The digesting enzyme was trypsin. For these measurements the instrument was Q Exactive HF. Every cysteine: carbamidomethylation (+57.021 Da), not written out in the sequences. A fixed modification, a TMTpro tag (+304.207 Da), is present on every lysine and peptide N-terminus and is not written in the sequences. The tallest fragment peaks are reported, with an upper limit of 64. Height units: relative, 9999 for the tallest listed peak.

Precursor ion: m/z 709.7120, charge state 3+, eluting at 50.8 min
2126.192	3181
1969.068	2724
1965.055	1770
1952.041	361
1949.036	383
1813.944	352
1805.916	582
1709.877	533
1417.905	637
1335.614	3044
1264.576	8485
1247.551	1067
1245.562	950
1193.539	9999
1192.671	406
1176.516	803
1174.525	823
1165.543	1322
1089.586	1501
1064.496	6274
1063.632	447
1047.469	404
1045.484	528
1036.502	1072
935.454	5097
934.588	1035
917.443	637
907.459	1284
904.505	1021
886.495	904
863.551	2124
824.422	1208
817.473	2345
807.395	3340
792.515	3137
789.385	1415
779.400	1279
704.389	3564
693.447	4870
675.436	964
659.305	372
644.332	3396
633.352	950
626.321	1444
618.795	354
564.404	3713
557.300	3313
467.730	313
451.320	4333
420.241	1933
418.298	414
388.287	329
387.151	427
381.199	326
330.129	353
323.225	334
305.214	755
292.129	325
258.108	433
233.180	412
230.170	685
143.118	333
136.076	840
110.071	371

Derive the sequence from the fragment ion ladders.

A neutral mass of 2126.114 Da follows from the precursor at m/z 709.7120 with charge 3+.

y series, C-terminal end first, starting from the mass of water plus a proton (19.018):
y1 451.320: +432.302 = K(+304.21)
y2 564.404: +113.084 = L/I
y3 693.447: +129.043 = E
y4 792.515: +99.068 = V
y5 863.551: +71.036 = A
y6 934.588: +71.037 = A
y7 1063.632: +129.044 = E
y8 1192.671: +129.039 = E
How far from the last y ion to MH+? 934.45 = a gap, left open

b series, N-terminal residue first, counted from a proton (1.007):
b1 420.241: +419.234 = D with the terminal +304.21
b2 557.300: +137.059 = H
b3 644.332: +87.032 = S
b4 807.395: +163.063 = Y
b5 935.454: +128.059 = Q
b6 1064.496: +129.042 = E
b7 1193.539: +129.043 = E
b8 1264.576: +71.037 = A
b9 1335.614: +71.038 = A

Assigned peptide DHSYQEEAAVELK, theoretical mass 2126.114 Da. The ladders do not distinguish L from I.

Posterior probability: 99%
Labelled peaks: {"y1": 451.32, "y2": 564.40, "y3": 693.45, "y4": 792.52, "y5": 863.55, "y6": 934.59, "y7": 1063.63, "y8": 1192.67, "b1": 420.24, "b2": 557.30, "b3": 644.33, "b4": 807.40, "b5": 935.45, "b6": 1064.50, "b7": 1193.54, "b8": 1264.58, "b9": 1335.61, "y3-H2O": 675.44, "b3-H2O": 626.32, "b4-H2O": 789.39, "b5-H2O": 917.44, "b6-NH3": 1047.47, "b7-NH3": 1176.52, "b8-NH3": 1247.55, "b9-H2O 2+": 659.31, "a4": 779.40, "a5": 907.46, "a6": 1036.50, "a7": 1165.54, "int(QE)": 258.11, "int(YQ)": 292.13, "int(EEA)": 330.13, "int(QEE)": 387.15, "immonium H": 110.07, "immonium Y": 136.08, "intact tag": 305.21}